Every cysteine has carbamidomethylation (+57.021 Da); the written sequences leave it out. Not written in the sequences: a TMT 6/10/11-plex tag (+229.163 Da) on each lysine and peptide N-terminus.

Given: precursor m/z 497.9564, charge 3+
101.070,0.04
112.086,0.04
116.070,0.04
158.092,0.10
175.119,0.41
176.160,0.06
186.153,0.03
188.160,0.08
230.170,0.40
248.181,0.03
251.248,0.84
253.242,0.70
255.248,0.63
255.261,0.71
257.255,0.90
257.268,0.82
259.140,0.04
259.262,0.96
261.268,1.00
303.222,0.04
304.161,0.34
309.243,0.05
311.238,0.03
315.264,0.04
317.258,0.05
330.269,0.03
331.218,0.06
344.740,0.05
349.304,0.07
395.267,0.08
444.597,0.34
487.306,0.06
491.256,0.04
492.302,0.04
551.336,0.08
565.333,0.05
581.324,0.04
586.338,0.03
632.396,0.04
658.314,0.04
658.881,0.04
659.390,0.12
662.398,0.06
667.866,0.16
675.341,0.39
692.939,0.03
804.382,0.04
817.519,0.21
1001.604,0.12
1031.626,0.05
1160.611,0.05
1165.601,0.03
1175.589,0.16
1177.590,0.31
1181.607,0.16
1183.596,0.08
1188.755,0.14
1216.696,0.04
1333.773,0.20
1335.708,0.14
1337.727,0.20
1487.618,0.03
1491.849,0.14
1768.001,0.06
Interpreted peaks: y1 (175.119); y4 (491.256); y6 (675.341); y7 (804.382); y8^2 (581.324); b1 (331.218); b2^2 (344.740); b3 (817.519); b5 (1001.604); b6^2 (565.333); b7 (1216.696); y1-17 (158.092); y2-17 (259.140); y6-17 (658.314); b5-18^2 (492.302); a1 (303.222); p (1491.849); immonium Q (101.070); immonium R-17 (112.086); cleaved tag (230.170)
Peptide candidates:
#1 TKEPSQSTR 90%
PTMs: only the fixed ones | Bonds covered: 7 of 8 | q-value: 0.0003 | From protein: Myosin XV (MGAL_10B027698, A0A8B6FW72) | Species: Mytilus galloprovincialis

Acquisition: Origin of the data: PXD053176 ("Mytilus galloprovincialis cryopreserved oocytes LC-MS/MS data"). The sample derives from Mytilus galloprovincialis. For digestion, trypsin was used. Mass spectrometer: LTQ Orbitrap Elite.